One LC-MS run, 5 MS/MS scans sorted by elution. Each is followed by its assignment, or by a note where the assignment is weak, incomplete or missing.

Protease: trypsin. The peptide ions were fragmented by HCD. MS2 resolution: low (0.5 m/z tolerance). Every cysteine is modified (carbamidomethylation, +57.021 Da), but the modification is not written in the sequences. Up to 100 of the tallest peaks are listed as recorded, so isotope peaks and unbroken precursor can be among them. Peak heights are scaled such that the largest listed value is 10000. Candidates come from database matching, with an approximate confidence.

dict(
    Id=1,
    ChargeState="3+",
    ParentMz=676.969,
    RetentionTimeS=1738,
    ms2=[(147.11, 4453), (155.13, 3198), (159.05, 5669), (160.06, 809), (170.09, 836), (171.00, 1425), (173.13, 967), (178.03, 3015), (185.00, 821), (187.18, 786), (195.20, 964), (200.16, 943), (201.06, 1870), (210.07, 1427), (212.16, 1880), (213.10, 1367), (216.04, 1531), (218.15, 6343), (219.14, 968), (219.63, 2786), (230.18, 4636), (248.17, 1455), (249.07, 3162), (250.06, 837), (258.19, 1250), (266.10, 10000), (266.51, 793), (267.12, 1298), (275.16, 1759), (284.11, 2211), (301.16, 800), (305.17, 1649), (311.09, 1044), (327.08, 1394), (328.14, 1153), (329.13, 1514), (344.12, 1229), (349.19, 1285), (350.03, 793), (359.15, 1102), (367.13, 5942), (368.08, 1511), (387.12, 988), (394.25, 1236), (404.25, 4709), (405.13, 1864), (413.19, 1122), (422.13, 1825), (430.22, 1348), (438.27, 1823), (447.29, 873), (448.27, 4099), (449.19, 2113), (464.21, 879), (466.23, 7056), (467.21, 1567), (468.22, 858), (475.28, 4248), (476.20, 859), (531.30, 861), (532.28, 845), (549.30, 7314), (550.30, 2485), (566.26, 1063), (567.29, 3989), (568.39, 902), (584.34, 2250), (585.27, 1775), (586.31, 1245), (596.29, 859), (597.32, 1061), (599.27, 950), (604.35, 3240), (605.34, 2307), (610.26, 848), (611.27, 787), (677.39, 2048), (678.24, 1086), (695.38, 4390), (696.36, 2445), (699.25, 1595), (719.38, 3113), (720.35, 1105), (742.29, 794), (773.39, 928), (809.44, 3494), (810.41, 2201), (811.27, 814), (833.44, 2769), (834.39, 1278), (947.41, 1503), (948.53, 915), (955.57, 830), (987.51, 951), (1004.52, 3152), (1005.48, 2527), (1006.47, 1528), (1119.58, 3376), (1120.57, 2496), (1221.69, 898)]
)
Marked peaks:
147.11 y1
218.15 y2
404.25 y3
475.28 y4
604.35 y5
719.38 y6
833.44 y7
947.41 y8
1004.52 y9
1119.58 y10
266.10 b2
367.13 b3
466.23 b4
567.29 b5
695.38 b6
809.44 b7
200.16 y2-H2O
248.17 b2-H2O
249.07 b2-NH3
349.19 b3-H2O
448.27 b4-H2O
549.30 b5-H2O
438.27 a4
159.05 Imm-W
368.08 b3 13C
467.21 b4 13C
476.20 y4 13C
568.39 b5 13C
696.36 b6 13C
720.35 y6 13C
810.41 b7 13C
834.39 y7 13C
948.53 y8 13C
1005.48 y9 13C
1120.57 y10 13C
Possible peptides:
* HQTVTQNTN(+0.98)GNNDEAWAK, about even
* HQTVTQNTNGNN(+0.98)DEAWAK, less likely
* HQTVTQNTNGN(+0.98)NDEAWAK, less likely
Too few site-determining ions to place the modification firmly.

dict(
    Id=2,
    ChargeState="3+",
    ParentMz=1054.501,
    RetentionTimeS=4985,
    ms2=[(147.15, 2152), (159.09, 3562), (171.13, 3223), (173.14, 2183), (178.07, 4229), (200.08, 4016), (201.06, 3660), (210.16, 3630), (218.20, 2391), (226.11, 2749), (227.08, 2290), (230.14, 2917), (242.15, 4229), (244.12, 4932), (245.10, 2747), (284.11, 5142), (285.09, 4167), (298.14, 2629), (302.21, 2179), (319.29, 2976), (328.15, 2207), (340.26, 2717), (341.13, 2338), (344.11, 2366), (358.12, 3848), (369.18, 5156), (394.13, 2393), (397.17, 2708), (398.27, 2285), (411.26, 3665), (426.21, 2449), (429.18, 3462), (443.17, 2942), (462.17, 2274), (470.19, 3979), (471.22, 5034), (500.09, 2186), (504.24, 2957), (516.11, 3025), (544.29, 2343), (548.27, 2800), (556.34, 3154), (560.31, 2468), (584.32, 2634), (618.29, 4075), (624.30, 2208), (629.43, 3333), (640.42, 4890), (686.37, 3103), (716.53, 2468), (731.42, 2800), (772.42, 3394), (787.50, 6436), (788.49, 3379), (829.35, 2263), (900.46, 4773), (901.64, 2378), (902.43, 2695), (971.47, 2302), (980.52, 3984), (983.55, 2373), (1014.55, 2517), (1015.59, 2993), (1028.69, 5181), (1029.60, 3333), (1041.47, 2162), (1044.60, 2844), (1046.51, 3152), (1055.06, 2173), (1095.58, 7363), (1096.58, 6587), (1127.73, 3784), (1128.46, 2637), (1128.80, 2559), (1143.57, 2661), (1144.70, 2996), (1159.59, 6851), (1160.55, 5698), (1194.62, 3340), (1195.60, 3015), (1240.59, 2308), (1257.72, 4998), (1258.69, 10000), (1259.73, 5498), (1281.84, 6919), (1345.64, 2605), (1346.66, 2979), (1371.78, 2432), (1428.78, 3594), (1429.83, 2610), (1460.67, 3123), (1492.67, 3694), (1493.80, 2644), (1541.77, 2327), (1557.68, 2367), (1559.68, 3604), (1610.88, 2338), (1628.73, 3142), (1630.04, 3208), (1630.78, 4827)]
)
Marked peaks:
147.15 y1
218.20 y2
319.29 y3
624.30 y6
1044.60 y10
1159.59 y11
1258.69 y12
1345.64 y13
1492.67 y14
1346.66 y25++
244.12 b2
171.13 b3++
470.19 b4
640.42 b6
787.50 b7
900.46 b8
1028.69 b9
1143.57 b10
1257.72 b11
629.43 b11++
302.21 y3-NH3
226.11 b2-H2O
1240.59 y12-H2O or b11-NH3
788.49 b7 13C
901.64 b8 13C
1029.60 b9 13C
1160.55 y11 13C
1259.73 y12 13C
1493.80 y14 13C
Possible peptides:
* KDPEGLFLQDNIVAEFSVDEN(-17.03)GHM(+15.99)SATAK, more likely than not

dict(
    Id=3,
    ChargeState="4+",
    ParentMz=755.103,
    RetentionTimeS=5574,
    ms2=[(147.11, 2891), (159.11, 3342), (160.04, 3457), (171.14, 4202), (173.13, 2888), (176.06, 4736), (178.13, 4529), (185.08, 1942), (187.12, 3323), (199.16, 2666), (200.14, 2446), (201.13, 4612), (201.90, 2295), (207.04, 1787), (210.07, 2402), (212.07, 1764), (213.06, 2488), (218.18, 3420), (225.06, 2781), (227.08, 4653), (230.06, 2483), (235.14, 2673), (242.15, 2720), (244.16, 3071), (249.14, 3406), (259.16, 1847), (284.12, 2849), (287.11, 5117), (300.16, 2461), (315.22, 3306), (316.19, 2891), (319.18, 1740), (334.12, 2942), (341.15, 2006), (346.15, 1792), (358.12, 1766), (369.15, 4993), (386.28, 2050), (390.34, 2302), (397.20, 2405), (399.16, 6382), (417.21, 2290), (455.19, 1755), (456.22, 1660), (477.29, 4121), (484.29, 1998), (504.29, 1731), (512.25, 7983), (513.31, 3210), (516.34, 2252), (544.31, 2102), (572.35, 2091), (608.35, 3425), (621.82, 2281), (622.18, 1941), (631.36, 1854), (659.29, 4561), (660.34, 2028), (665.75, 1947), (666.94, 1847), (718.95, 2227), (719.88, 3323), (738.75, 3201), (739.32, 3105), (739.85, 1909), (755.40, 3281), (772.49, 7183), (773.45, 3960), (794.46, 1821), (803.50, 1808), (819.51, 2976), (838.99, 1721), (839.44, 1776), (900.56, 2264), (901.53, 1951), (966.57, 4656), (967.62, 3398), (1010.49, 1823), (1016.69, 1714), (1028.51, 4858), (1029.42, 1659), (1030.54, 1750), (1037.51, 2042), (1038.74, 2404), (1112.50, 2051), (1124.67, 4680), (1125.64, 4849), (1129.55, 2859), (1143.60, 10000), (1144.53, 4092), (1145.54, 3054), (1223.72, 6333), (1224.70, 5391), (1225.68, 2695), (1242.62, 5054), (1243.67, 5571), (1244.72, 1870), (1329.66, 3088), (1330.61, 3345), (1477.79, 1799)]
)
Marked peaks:
147.11 y1
218.18 y2
319.18 y3
390.34 y4
477.29 y5
608.35 y6
1028.51 y10
1143.60 y11
572.35 y11++
1329.66 y13
738.75 y14++
803.50 y15++
838.99 y16++
213.06 b2
399.16 b4
512.25 b5
659.29 b6
772.49 b7
900.56 b8
1129.55 b10
1010.49 y10-H2O
1112.50 b10-NH3
185.08 a2
484.29 a5
631.36 a6
621.82 y12++ or b11++
1242.62 y12 or b11
513.31 b5 13C
660.34 b6 13C
773.45 b7 13C
1029.42 y10 13C
1144.53 y11 13C
Possible peptides:
* DPEGLFLQDNIVAEFSVDEN(-17.03)GHMSATAK, more likely than not

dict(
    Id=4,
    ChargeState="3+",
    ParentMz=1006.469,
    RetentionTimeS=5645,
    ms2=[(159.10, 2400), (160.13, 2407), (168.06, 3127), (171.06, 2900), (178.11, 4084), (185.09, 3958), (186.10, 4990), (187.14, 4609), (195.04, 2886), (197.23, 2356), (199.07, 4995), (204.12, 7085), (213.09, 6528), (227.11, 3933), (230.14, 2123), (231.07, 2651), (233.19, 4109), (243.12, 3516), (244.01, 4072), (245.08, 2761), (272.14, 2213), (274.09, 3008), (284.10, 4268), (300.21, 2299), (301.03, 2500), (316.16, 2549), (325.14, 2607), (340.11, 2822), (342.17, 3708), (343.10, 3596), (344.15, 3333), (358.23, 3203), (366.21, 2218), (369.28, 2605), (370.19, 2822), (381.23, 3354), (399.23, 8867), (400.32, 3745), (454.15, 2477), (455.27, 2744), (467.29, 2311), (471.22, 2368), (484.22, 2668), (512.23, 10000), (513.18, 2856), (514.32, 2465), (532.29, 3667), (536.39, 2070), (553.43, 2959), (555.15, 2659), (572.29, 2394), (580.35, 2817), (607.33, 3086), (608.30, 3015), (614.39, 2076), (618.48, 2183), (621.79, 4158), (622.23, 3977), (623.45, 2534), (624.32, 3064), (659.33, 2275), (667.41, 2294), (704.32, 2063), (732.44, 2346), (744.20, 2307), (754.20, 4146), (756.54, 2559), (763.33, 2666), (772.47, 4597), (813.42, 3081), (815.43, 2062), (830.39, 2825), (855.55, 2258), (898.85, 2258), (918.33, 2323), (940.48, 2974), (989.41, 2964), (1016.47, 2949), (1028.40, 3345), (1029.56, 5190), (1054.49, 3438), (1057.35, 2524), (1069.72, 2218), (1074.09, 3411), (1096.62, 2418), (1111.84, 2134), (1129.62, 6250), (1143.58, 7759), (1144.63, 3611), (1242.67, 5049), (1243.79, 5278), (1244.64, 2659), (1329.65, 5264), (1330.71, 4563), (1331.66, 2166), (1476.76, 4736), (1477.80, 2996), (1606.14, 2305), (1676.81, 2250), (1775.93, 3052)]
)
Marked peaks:
160.13 y3++
1028.40 y10
1143.58 y11
572.29 y11++
1329.65 y13
1476.76 y14
1676.81 y16
213.09 b2
342.17 b3
399.23 b4
512.23 b5
659.33 b6
772.47 b7
1129.62 b10
381.23 b4-H2O
185.09 a2
1242.67 b11 or y12
1775.93 b16 or y17
513.18 b5 13C
1144.63 y11 13C
1330.71 y13 13C
1477.80 y14 13C
Possible peptides:
* DPEGLFLQDNIVAEFSVDEN(-17.03)GHMSATAK, more likely than not

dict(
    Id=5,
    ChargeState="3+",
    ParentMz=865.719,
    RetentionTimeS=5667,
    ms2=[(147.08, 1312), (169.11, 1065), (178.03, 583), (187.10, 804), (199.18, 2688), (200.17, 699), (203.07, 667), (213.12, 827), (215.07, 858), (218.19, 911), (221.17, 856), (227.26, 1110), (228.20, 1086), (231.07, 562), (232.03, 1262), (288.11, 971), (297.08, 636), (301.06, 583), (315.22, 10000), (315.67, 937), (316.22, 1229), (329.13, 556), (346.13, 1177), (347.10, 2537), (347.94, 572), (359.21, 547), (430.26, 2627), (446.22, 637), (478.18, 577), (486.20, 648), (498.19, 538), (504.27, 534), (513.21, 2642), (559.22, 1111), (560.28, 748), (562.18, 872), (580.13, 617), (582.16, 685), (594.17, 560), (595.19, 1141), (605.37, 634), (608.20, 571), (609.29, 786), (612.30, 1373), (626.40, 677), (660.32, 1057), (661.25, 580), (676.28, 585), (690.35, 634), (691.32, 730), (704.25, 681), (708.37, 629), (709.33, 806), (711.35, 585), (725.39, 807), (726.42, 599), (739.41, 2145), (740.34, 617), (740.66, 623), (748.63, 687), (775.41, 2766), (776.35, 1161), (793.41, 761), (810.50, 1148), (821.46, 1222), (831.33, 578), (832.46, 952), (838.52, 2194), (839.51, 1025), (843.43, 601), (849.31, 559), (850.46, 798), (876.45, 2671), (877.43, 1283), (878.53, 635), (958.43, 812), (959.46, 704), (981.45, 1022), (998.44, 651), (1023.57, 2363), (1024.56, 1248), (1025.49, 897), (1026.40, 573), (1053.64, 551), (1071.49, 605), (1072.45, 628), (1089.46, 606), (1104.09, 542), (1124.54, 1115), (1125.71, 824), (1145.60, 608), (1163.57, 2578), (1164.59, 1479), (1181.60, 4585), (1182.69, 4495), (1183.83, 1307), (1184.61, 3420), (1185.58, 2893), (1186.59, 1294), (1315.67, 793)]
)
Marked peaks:
147.08 y1
218.19 y2
315.22 y3
430.26 y4
559.22 y5
660.32 y6
775.41 y7
876.45 y8
1023.57 y9
1124.54 y10
1181.60 y11
227.26 b2
739.41 b6
838.52 b7
998.44 b8
1184.61 b10
1315.67 b11
1163.57 y11-H2O
821.46 b7-NH3
981.45 b8-NH3
199.18 a2
810.50 a7
661.25 y6 13C
740.34 b6 13C
776.35 y7 13C
839.51 b7 13C
877.43 y8 13C
1024.56 y9 13C
1125.71 y10 13C
1164.59 y11-H2O 13C
1185.58 b10 13C
Possible peptides:
* LLN(-17.03)NWDVCADMVGTFTDTEDPAK, less likely
* LLNN(-17.03)WDVCADMVGTFTDTEDPAK, less likely
Too few site-determining ions to place the modification firmly.